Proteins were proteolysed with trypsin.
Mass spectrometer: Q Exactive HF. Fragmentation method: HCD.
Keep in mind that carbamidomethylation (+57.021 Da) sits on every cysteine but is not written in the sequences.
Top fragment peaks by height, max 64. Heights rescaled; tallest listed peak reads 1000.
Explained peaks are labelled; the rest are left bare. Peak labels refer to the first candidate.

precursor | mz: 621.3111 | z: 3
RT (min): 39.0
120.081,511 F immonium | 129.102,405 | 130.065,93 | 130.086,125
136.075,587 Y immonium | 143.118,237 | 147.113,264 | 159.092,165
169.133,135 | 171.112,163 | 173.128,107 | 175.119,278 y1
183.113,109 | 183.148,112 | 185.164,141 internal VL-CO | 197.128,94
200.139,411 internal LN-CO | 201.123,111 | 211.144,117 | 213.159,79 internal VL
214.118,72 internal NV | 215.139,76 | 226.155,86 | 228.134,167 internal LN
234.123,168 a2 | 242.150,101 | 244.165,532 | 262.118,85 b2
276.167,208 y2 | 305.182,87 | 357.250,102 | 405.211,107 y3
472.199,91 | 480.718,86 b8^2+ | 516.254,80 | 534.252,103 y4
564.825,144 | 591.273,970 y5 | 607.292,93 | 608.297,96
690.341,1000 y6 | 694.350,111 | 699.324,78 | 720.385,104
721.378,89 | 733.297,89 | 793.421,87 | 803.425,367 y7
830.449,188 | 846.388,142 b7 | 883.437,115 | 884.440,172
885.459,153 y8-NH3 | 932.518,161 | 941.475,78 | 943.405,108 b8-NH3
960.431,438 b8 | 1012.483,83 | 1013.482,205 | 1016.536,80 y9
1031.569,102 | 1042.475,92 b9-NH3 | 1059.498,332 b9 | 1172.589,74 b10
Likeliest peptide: NFGNHYLNVLVGEETR 99%
Mods: none | Formula: C82H124N24O26 | Monoisotopic mass: 1860.9119 Da | Mass error: -0.2 ppm | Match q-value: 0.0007